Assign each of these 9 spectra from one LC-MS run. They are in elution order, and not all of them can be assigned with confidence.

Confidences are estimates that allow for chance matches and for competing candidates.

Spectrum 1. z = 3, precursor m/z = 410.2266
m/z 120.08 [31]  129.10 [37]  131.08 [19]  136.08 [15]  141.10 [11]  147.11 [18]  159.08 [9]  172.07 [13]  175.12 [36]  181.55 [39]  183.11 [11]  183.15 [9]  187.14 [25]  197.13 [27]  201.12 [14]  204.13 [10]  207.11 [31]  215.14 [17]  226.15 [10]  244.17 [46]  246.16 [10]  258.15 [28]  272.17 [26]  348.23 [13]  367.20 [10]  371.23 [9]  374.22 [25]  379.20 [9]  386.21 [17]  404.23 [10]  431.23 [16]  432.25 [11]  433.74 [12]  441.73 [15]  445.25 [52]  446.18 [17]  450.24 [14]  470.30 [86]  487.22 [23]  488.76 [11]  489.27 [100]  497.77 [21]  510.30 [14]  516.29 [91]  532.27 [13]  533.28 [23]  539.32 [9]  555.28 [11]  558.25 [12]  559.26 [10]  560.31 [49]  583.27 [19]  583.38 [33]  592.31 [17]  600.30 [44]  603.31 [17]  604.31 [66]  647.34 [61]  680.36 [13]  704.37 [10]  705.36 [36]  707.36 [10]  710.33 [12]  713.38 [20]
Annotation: 175.12 -> y1; 246.16 -> y2; 258.15 -> b2; 374.22 -> y3; 404.23 -> prec-H2O 3+; 445.25 -> y4; 487.22 -> b4; 516.29 -> y5; 583.27 -> b5-NH3; 600.30 -> b5; 713.38 -> b6
Proposed peptide: KEGD[+57.0215]LLAAQAR
How sure: 60%
Other candidates: KE[+57.0215]GDLLAAQAR (10%); none of these (30%)
Localization is not certain.

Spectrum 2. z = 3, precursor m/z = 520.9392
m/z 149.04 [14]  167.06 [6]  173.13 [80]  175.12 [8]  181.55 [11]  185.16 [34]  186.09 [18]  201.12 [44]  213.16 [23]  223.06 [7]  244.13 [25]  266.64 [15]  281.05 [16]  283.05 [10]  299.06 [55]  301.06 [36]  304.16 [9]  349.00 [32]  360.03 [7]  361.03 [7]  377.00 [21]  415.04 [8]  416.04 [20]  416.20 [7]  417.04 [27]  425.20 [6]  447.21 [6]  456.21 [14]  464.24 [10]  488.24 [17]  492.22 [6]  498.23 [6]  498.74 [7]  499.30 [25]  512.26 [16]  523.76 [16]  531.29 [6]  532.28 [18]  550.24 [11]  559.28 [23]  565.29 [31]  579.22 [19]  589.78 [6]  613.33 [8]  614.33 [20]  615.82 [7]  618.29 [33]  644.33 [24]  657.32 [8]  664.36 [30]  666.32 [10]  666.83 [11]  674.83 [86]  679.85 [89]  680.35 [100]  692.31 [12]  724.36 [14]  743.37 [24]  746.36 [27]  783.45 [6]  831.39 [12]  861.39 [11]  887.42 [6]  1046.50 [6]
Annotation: 185.16 -> a2; 213.16 -> b2; 589.78 -> y10 2+; 618.29 -> y11 2+; 674.83 -> y12 2+; 724.36 -> y13 2+; 887.42 -> y8
Proposed peptide: IVIGYQSH[+57.0215]ADTATK
How sure: 20%
Other candidates: IVIGYQSHAD[+57.0215]TATK (10%); none of these (70%)
Localization is not certain.

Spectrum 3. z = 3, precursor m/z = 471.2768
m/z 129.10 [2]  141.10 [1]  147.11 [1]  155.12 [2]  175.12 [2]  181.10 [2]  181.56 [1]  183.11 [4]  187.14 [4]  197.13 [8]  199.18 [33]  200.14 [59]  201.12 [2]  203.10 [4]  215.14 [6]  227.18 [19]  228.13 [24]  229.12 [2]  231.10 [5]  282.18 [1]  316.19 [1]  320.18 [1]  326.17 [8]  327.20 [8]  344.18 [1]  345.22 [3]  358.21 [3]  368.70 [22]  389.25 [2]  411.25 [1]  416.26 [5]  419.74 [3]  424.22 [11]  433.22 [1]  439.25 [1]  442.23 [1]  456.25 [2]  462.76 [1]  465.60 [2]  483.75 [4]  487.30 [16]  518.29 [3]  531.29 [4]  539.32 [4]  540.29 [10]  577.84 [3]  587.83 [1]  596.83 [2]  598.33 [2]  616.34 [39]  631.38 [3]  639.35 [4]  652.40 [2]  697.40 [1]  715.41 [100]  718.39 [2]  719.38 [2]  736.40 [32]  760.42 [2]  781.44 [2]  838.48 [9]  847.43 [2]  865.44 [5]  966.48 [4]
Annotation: 129.10 -> y1-H2O; 147.11 -> y1; 316.19 -> y5 2+; 327.20 -> a3; 389.25 -> y3; 439.25 -> b8-NH3 2+; 465.60 -> prec-NH3 3+; 518.29 -> y4; 539.32 -> b5; 577.84 -> y10 2+; 631.38 -> y5; 652.40 -> b6; 760.42 -> y6; 781.44 -> b7
Proposed peptide: KEPALLELEGK[+57.0215]K
How sure: 35%
Other candidates: none of these (65%)

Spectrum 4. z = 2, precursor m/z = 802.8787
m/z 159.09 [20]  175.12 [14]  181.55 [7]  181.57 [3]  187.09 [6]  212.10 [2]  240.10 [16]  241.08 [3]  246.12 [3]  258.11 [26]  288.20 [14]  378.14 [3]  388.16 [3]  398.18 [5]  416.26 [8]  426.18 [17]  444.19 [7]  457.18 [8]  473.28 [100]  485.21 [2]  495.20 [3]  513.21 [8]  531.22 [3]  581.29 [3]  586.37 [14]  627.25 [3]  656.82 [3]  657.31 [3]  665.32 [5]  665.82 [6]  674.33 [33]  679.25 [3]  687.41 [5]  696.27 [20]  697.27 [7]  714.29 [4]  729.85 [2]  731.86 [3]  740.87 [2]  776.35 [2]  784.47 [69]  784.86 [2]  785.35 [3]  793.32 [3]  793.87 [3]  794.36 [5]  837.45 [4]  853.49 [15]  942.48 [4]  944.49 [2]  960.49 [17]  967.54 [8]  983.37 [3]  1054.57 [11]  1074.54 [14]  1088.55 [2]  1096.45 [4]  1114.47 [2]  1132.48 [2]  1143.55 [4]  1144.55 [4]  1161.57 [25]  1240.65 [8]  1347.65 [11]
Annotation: 159.09 -> immonium W; 175.12 -> y1; 240.10 -> b2-H2O; 241.08 -> b2-NH3; 258.11 -> b2; 288.20 -> y2; 388.16 -> int WSN; 416.26 -> y3; 426.18 -> b3-H2O; 444.19 -> b3; 473.28 -> y4; 513.21 -> b4-H2O; 531.22 -> b4; 581.29 -> y10 2+; 586.37 -> y5; 627.25 -> b5-H2O; 665.32 -> y11-H2O 2+; 665.82 -> y11-NH3 2+; 674.33 -> y11 2+; 687.41 -> y6; 729.85 -> y12-NH3 2+; 793.87 -> prec-H2O 2+; 794.36 -> prec-NH3 2+; 942.48 -> y8-H2O; 960.49 -> y8; 1074.54 -> y9; 1114.47 -> b9-H2O; 1132.48 -> b9; 1143.55 -> y10-H2O; 1144.55 -> y10-NH3; 1161.57 -> y10; 1347.65 -> y11
Proposed peptide: EQWSNC[+57.0215]P[+15.9949]TIGQIR
How sure: 70%
Other candidates: none of these (30%)

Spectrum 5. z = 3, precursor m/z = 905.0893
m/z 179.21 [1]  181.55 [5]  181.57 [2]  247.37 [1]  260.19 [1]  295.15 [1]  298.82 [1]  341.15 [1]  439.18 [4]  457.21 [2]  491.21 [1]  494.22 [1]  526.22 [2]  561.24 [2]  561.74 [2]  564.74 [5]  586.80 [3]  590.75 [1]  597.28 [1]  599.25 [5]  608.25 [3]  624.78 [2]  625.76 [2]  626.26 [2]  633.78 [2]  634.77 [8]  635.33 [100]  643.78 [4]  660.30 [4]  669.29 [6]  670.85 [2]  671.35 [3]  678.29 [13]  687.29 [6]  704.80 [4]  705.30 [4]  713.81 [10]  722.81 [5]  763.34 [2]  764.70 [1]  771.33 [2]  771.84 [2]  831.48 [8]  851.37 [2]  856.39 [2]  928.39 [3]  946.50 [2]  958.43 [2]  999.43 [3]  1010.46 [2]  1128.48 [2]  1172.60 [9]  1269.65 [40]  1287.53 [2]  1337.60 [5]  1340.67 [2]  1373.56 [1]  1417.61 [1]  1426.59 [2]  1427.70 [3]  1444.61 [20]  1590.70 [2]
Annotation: 260.19 -> y2; 439.18 -> int PPED; 457.21 -> b5; 491.21 -> b10-H2O 2+; 564.74 -> b11 2+; 586.80 -> y10 2+; 599.25 -> b12-H2O 2+; 608.25 -> b12 2+; 634.77 -> b13-H2O 2+; 635.33 -> y11 2+; 643.78 -> b13 2+; 670.85 -> y12 2+; 671.35 -> y12 2+ M+1; 678.29 -> b14-H2O 2+; 687.29 -> b14 2+; 713.81 -> b15-H2O 2+; 722.81 -> b15 2+; 771.33 -> b16 2+; 771.84 -> b16 2+ M+1; 831.48 -> y7; 928.39 -> b9; 946.50 -> y8; 999.43 -> b10; 1128.48 -> b11; 1172.60 -> y10; 1269.65 -> y11; 1340.67 -> y12; 1373.56 -> b14; 1426.59 -> b15-H2O; 1427.70 -> y13; 1444.61 -> b15
Proposed peptide: AGDGRP[+15.9949]C[+57.0215]PTAESASAPPEDPNVNFLK
How sure: 20%
Other candidates: AGDGRPC[+57.0215]P[+15.9949]TAESASAPPEDPNVNFLK (20%); none of these (60%)
Localization is not certain.

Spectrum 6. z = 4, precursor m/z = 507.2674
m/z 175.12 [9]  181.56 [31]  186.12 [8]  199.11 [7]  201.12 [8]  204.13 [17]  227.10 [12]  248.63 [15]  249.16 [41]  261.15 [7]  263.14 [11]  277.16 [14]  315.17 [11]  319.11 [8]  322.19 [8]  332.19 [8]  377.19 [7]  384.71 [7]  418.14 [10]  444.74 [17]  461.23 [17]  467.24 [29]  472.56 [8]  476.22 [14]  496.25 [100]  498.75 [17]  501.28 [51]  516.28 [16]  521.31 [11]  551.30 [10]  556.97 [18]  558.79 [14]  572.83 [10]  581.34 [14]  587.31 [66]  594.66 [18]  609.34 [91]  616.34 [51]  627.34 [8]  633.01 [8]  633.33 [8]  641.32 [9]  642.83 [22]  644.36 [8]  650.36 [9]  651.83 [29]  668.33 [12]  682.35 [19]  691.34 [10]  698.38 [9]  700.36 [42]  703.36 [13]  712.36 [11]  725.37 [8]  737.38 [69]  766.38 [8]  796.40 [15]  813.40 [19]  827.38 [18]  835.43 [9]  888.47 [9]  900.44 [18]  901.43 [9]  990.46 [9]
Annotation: nothing assigned
Proposed peptide: no reliable match

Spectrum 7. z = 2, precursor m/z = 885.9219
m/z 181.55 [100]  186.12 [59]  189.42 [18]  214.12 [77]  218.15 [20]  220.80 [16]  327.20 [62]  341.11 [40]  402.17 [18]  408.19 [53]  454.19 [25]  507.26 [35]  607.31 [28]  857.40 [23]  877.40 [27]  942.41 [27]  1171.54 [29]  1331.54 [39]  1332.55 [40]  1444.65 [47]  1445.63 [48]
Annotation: 186.12 -> a2; 214.12 -> b2; 327.20 -> b3; 408.19 -> y3; 507.26 -> y4; 877.40 -> prec-NH3 2+; 942.41 -> y7; 1171.54 -> y9; 1331.54 -> y10; 1332.55 -> y10 M+1; 1444.65 -> y11
Proposed peptide: NVILC[+57.0215]QTC[+57.0215]QFVM[+15.9949]NK
How sure: 99%
Other candidates: nothing close
Molecular formula: C74H123N21O23S3
Calculated mass: 1769.8263 Da
Matched intensity: 60%
Cleavages seen: 7 of 13
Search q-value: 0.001
Protein match: Prosaposin (Psap, Q61207)
Location: 313-326
Organism: Mus musculus
Termini: one end was not made by the enzyme

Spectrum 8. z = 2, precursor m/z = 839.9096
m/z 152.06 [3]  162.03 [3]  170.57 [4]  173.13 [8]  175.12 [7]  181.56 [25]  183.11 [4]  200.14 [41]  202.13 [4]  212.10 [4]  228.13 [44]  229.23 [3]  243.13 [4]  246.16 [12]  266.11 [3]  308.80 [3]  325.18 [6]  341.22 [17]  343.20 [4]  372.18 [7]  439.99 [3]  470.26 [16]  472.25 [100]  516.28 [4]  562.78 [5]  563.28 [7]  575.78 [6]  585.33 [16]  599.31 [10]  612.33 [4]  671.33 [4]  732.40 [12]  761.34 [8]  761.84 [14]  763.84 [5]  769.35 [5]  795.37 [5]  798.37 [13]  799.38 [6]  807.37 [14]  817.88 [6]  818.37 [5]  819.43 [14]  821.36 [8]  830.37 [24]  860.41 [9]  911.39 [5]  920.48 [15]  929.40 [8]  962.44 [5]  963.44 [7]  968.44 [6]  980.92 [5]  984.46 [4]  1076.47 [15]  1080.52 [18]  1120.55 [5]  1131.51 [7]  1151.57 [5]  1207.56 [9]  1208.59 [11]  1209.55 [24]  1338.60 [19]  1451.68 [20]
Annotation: 175.12 -> y1; 200.14 -> a2; 228.13 -> b2; 243.13 -> int LE; 246.16 -> y2; 341.22 -> b3; 372.18 -> int LEE; 470.26 -> b4; 472.25 -> y4; 585.33 -> y5; 599.31 -> b5; 732.40 -> y6; 819.43 -> y7; 920.48 -> y8; 929.40 -> b8-H2O; 1076.47 -> b9-H2O; 1080.52 -> y9; 1207.56 -> b10; 1209.55 -> y10; 1338.60 -> y11; 1451.68 -> y12
Proposed peptide: [+57.0215]-AVLEEC[+57.0215]TSFIPEAR
How sure: 70%
Other candidates: none of these (30%)

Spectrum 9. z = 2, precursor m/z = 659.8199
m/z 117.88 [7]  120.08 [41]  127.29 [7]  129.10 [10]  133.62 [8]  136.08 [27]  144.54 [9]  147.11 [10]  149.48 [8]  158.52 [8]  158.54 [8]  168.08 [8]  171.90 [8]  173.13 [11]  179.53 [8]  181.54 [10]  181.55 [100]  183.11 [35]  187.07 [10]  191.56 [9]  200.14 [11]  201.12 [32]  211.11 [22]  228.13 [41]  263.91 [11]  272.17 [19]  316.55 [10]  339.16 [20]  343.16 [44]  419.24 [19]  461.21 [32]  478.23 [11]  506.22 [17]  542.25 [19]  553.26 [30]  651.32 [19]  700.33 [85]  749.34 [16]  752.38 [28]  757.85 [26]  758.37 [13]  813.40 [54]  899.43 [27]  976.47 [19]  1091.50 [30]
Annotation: 120.08 -> immonium F; 129.10 -> y1-H2O; 136.08 -> immonium Y; 147.11 -> y1; 200.14 -> a2; 211.11 -> b2-NH3; 228.13 -> b2; 343.16 -> b3; 478.23 -> a4; 506.22 -> b4; 553.26 -> y4; 700.33 -> y5; 749.34 -> b6-NH3; 813.40 -> y6; 976.47 -> y7; 1091.50 -> y8
Proposed peptide: LNDYIFSFD[+57.0215]K
How sure: 70%
Other candidates: none of these (30%)

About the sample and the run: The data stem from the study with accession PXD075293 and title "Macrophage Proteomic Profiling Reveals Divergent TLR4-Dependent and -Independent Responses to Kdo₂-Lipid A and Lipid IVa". The sample analysed here came from Mus musculus. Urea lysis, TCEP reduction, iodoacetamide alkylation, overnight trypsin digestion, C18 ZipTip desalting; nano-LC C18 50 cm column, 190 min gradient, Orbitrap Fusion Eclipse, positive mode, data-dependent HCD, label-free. Experimental condition: strain: immortalized bone-marrow-derived macrophages (iBMDM); material: cells; genotype: wild type; treatment: Pam3CSK4 priming then transfected Kdo2-lipid A (double stimulation); time: 6 h priming then 24 h transfection. Proteolytic enzyme: trypsin. Precursor fragmentation: HCD.